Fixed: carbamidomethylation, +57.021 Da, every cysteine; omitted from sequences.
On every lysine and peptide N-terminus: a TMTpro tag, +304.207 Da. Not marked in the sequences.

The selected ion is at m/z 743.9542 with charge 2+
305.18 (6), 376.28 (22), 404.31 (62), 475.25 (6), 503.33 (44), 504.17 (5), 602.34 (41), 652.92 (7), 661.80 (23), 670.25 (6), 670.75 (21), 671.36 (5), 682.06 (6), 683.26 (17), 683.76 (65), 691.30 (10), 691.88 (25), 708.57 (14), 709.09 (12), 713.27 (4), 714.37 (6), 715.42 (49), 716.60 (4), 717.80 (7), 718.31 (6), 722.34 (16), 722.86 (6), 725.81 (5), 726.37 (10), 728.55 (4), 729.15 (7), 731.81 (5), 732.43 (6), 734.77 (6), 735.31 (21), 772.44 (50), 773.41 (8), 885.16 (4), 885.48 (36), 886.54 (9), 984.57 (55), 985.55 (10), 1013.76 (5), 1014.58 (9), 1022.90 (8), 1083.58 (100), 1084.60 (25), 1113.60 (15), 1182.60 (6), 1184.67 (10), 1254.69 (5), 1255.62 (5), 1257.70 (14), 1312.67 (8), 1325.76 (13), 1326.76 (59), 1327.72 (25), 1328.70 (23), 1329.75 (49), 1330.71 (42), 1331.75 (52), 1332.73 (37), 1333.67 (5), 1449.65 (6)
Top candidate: VVVLGGGQVAQR
Assignment confidence: 85%
Next best: VVVIGGGQVAQR, probability 10%
PTMs: only the fixed ones
Chemical formula: C59[13C]7H116N18[15N]2O18
Precursor error: -0.9 ppm
Bonds covered: 7 of 11
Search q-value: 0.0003
Observed mass: 1485.894 Da
Order not fixed by the main ion series: L4-Q8
Fragment ions (best match):
305.18 6 ?
376.28 22 a_1
404.31 62 b_1
475.25 6 a_2
503.33 44 b_2
504.17 5 b_2 isotope
602.34 41 b_3
652.92 7 ?
661.80 23 ?
670.25 6 ?
670.75 21 ?
671.36 5 ?
682.06 6 ?
683.26 17 ?
683.76 65 ?
691.30 10 ?
691.88 25 ?
708.57 14 ?
709.09 12 ?
713.27 4 ?
714.37 6 ?
715.42 49 y_7 or b_4
716.60 4 ?
717.80 7 ?
718.31 6 ?
722.34 16 ?
722.86 6 ?
725.81 5 ?
726.37 10 ?
728.55 4 ?
729.15 7 ?
731.81 5 ?
732.43 6 ?
734.77 6 ?
735.31 21 ?
772.44 50 y_8 or b_5
773.41 8 ?
885.16 4 ?
885.48 36 y_9
886.54 9 ?
984.57 55 y_10
985.55 10 y_10 isotope
1013.76 5 ?
1014.58 9 b_8
1022.90 8 ?
1083.58 100 y_11
1084.60 25 y_11 isotope
1113.60 15 b_9
1182.60 6 ?
1184.67 10 b_10
1254.69 5 ?
1255.62 5 ?
1257.70 14 ?
1312.67 8 b_11
1325.76 13 ?
1326.76 59 ?
1327.72 25 ?
1328.70 23 ?
1329.75 49 ?
1330.71 42 ?
1331.75 52 ?
1332.73 37 ?
1333.67 5 ?
1449.65 6 ?

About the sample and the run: Taxon: Streptomyces formicae. Sample details: material: whole-cell biomass; medium: SFM agar; time: 5 days growth. Proteolysis was carried out with trypsin. Acquisition details: instrument Orbitrap Eclipse, fragmentation CID. Fragment m/z values are accurate only to about 0.5.